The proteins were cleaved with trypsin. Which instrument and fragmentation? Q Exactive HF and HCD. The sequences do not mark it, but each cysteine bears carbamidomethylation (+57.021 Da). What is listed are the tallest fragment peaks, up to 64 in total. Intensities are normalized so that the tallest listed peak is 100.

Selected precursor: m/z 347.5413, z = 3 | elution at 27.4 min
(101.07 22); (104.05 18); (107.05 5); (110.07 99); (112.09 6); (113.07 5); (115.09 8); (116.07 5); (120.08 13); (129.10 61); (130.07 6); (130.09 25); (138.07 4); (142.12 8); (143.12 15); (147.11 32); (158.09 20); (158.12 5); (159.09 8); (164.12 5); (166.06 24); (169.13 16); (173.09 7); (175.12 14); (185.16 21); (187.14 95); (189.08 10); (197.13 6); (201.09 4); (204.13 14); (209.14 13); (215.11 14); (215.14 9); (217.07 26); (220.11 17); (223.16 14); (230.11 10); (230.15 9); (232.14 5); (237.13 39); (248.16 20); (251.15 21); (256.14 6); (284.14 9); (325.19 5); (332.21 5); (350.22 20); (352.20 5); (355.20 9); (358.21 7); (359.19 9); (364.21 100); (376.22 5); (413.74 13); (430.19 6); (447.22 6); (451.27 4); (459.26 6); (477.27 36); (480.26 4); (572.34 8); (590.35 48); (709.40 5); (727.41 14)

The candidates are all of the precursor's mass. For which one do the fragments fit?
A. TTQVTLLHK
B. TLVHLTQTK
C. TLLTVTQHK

B, sequence TLVHLTQTK. b and y ions matched to peaks: 1 for A, 10 for B and 3 for C.

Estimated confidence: 99%
Labelled peaks: 147.11 [y1], 248.16 [y2], 376.22 [y3], 477.27 [y4], 590.35 [y5], 727.41 [y6], 364.21 [y6(2+)], 413.74 [y7(2+)], 215.14 [b2], 451.27 [b4], 129.10 [y1-H2O], 130.09 [y1-NH3], 230.15 [y2-H2O], 116.07 [y2-NH3(2+)], 358.21 [y3-H2O], 359.19 [y3-NH3], 459.26 [y4-H2O], 572.34 [y5-H2O], 709.40 [y6-H2O], 355.20 [y6-H2O(2+)], 197.13 [b2-H2O], 187.14 [a2], 209.14 [int. VH-CO], 223.16 [int. HL-CO], 230.11 [int. TQ], 237.13 [int. VH], 251.15 [int. HL], 350.22 [int. LVH], 352.20 [int. HLT], 480.26 [int. HLTQ], 101.07 [imm(Q)], 110.07 [imm(H)]